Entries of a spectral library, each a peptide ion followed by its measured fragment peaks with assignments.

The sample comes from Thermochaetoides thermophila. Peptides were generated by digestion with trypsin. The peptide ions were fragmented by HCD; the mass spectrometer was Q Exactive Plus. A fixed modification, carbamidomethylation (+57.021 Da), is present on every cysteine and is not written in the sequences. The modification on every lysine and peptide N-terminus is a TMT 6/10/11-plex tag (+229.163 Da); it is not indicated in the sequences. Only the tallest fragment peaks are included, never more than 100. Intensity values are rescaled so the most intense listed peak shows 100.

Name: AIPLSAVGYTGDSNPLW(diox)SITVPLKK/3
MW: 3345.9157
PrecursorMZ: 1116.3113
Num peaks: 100
104.851 2
120.080 2
136.076 5 immonium Y
138.055 5
159.091 2 immonium W
168.065 2
173.467 14
183.149 7 int(IP-CO)
191.081 2
197.128 2 int(VP)
204.086 7
211.144 8 int(IP)
230.170 18 tag ion
248.180 5
257.112 2
273.212 4 a1
274.102 2 int(TGD)
280.165 2
284.159 2
301.206 17 b1
306.107 2 int(W(diox)S)
325.186 2 int(NPL)
369.212 2 int(PLSA)
376.275 13 y1
382.745 4
386.295 8 a2
411.202 4
414.290 38 b2
429.212 17 int(PLW(diox))
441.286 3
468.280 2 int(PLSAV)
469.796 6
472.338 16 y4++
473.328 4
475.177 3
494.186 2
498.233 2
516.244 2 int(PLW(diox)S)
521.873 3 y5++
543.255 2 int(NPLW(diox))
551.329 4
562.374 3
568.401 2 int(PLK)
572.395 5 y6++
601.852 4
624.427 9 b4
628.937 3 y7++
660.226 2
672.455 13 y8++
695.262 3
711.458 9 b5
731.397 2
733.532 8 y2
764.487 2 b6-H2O
772.485 2 y9-H2O++
779.407 2
781.488 8 y9++
782.496 19 b6
786.540 4
789.553 2
797.430 2
797.935 2
828.434 2
836.943 6
846.617 3 y3
870.968 2
877.549 3 y11-H2O++
881.565 29 b7
884.969 2
886.555 8 y11++
903.382 2
938.586 16 b8
942.665 8
943.669 100 y4
975.526 2
987.090 2 y13++
1041.489 2
1042.737 16 y5
1073.655 4 a9
1101.651 14 b9
1104.968 2
1107.063 3
1110.310 3 prec-H2O+++
1134.548 2
1142.787 2
1143.783 29 y6
1162.541 2
1200.649 2
1201.648 3
1202.695 9 b10
1256.866 7 y7
1283.717 2
1342.893 2
1343.901 26 y8
1374.744 7 b12
1398.900 5
1461.774 4 b13
1543.949 2 y9-H2O
1561.966 3 y9
1575.816 13 b14
Posterior probability: 90%

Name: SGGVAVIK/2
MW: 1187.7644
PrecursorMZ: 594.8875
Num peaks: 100
104.052 3
110.071 13
136.075 4
169.133 5
173.149 5
173.465 13
175.118 5
176.159 6
188.159 7
229.167 3
230.170 61 tag ion
235.118 3
239.094 4
247.176 3
248.180 44
285.009 4
289.206 4 a1
299.060 3
317.201 11 b1
327.108 4
343.750 2
345.119 3
355.069 4
357.066 3
361.239 3
374.222 6 b2
375.273 4
376.275 63 y1
407.781 2
423.140 4
431.243 9 b3
433.298 3
441.150 11
444.276 2
447.310 10
457.806 2
459.161 3
463.933 4
472.269 13
472.794 5
473.327 20
475.342 10
489.248 2
489.359 26 y2
495.198 2
496.619 2
501.030 3
502.316 10 a4
504.332 4
530.312 20 b4
552.347 2
558.233 2
562.340 3
571.339 9
572.396 2
573.353 3 a5
574.412 5
578.566 4
585.882 12 prec-H2O++
588.427 18 y3
588.677 3
589.003 3
601.349 26 b5
613.384 5
626.865 7
631.398 17
642.374 16
659.465 27 y4
667.706 4
668.039 3
668.371 4
671.465 3
672.422 6 a6
692.391 2
695.398 5
700.419 34 b6
709.411 4
730.462 3
733.729 4
734.062 2
734.394 3
743.926 7
758.535 6 y5
773.413 6
777.436 2
805.442 3
806.432 5
813.507 24 b7
813.944 8
814.945 9
815.558 6 y6
831.512 6
872.574 16 y7
887.460 6
924.007 3
959.609 22
1013.622 6
1030.643 38
1031.643 100
1034.653 38
Posterior probability: 99%

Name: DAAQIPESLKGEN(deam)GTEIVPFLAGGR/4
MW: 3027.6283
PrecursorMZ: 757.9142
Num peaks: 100
120.080 9 immonium F
136.075 3
173.463 8
173.472 6
175.118 4 y1
186.087 6 int(AGG)
213.086 6
217.133 5
227.101 4
230.170 21 tag ion
248.179 8
274.664 4
314.133 4 int(PES)
318.180 7
329.237 3
339.202 4 int(QIP)
342.128 4
359.204 10 y7++
360.198 6 y4
365.237 6
376.275 25
392.741 4
410.239 9 int(AQIP)
428.249 5
433.296 34
473.283 11 y5
473.327 22
487.270 12 b3
489.286 9
527.318 5
543.288 5 int(PFLAGG)
548.323 28
572.395 4
586.196 6
586.287 7
586.374 5
587.333 4 a4
597.858 6
598.358 7
602.372 7
615.328 51 b4
620.349 8 y6
626.371 6
631.359 4
635.355 37
638.443 7
655.888 4
660.880 8
669.886 31
678.338 3
686.840 4
687.344 5
689.402 5
701.402 5
712.433 8
717.403 100 y7
717.922 10
719.401 4
726.428 35
728.413 39 b5
746.388 4
751.526 6
764.396 11
784.473 3 int(PESLK)
816.475 11 y8
830.453 3
832.471 8
836.470 10
849.473 7 b12++
868.801 3
874.808 37
903.504 4
906.991 9 b13++
912.501 16
918.493 7
929.556 9 y9
935.503 4 b14++
938.013 4 y16++
945.524 13
949.477 10
954.510 4 b7
964.528 5
986.526 4
989.528 8
1007.220 4
1019.024 9
1036.551 6
1041.535 7 b8
1050.242 4
1050.546 39 b16++
1050.912 5
1058.591 5 y10
1085.569 4
1102.590 4 y19++
1107.087 12 b17++
1107.588 18 b17++ isotope
1151.115 14 y20++
1156.625 5 b18++
1171.558 8
1372.679 4
Posterior probability: 98%